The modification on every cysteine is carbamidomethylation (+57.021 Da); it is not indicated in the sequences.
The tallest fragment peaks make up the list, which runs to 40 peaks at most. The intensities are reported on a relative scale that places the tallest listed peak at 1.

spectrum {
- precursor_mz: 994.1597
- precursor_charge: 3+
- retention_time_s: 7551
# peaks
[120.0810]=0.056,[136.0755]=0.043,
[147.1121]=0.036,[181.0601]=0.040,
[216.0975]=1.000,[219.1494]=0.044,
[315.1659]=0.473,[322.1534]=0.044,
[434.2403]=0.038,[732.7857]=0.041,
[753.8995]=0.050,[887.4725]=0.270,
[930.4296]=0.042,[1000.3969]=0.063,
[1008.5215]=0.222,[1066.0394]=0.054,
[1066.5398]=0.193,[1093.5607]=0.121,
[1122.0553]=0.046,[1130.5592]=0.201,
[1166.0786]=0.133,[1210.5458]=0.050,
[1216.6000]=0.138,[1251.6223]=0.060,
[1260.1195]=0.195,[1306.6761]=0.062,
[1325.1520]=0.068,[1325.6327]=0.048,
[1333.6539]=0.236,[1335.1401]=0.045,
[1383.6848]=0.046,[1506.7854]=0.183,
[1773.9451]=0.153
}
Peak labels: none made
Proposed peptides: unassigned
Neutral mass: 2979.457 Da

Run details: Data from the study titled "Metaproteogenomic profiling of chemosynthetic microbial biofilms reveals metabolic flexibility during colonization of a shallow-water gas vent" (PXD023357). Metaproteogenomic study of filamentous chemosynthetic microbial biofilms at a shallow-water CO2/H2S gas vent, comparing a young biofilm (grown 4 days on glass slides) with an established filament community on rocks. One sample of each stage was analysed by label-free metaproteomics, with metagenomes used for protein identification. Sample details: organism: microbial mat metagenome (Epsilon- and Gammaproteobacteria); material: filamentous microbial biofilm; setting: shallow-water marine gas vent, about 3 m depth; extract: total protein, Laemmli buffer and urea, in-gel trypsin digest; method: label-free nanoLC-MS/MS, C18, Q Exactive HF, data-dependent acquisition. The sample was digested using trypsin.